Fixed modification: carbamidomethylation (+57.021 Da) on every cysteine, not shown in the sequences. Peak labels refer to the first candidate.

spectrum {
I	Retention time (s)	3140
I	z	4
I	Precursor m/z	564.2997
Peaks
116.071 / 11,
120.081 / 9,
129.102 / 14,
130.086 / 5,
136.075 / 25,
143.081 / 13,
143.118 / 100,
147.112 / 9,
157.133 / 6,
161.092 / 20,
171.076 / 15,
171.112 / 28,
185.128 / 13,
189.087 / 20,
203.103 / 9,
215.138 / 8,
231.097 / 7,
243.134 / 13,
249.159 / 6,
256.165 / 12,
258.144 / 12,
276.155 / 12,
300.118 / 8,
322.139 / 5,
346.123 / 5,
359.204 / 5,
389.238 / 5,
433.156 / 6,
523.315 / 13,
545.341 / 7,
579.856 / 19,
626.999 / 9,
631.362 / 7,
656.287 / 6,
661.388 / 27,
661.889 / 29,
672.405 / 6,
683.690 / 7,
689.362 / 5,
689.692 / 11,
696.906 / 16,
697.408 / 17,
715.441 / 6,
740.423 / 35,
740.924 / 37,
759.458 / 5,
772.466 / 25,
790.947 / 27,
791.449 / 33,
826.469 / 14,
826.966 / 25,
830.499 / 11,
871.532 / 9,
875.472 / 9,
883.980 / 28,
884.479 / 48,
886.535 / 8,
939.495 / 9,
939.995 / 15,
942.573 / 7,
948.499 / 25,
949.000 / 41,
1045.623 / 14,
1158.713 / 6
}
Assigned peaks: 147.11 (y1 +K); 276.16 (y2 +E); 389.24 (y3 +I); 631.36 (y5 +EL); 759.46 (y6 +K); 830.50 (y7 +A); 1045.62 (y9 +SK); 523.32 (y9^2); 1158.71 (y10 +I); 579.86 (y10^2); 661.39 (y11^2 +Y); 696.91 (y12^2 +A); 740.42 (y13^2 +S); 790.95 (y14^2 +T); 826.47 (y15^2 +A); 883.98 (y16^2 +D); 948.50 (y17^2 +E); 171.11 (b2 +GL); 258.14 (b3 +S); 129.10 (y1-H2O); 130.09 (y1-NH3); 875.47 (y16-NH3^2); 939.50 (y17-H2O^2); 940.00 (y17-NH3^2); 656.29 (b7-H2O); 143.12 (a2); 161.09 (internal ST-CO); 171.08 (internal ST-H2O); 189.09 (internal ST); 203.10 (internal TE-CO); 215.14 (internal EL-CO); 231.10 (internal TE); 243.13 (internal EL); 322.14 (internal SAY); 346.12 (internal TED); 433.16 (internal STED); 136.08 (immonium Y); 661.89 (y11^2 iso1); 697.41 (y12^2 iso1); 740.92 (y13^2 iso1); 791.45 (y14^2 iso1); 826.97 (y15^2 iso1); 884.48 (y16^2 iso1); 949.00 (y17^2 iso1)
Top candidate: GLSTEDATSAYISKAKELIEK
Confidence: very high, 99%
Modified residues: none | Monoisotopic mass: 2253.1740 Da | Precursor mass error: -1.9 ppm | Explained intensity: 82% | Protein: Acyl-CoA-binding domain-containing protein 7 (ACBD7, Q8N6N7) | Position in protein: 65-85 | Residues whose order the peaks leave open: G1-L2, S13-K14, E17-L18

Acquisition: The sample was prepared from Homo sapiens. Cleavage enzyme: trypsin. Peptides were fragmented with HCD.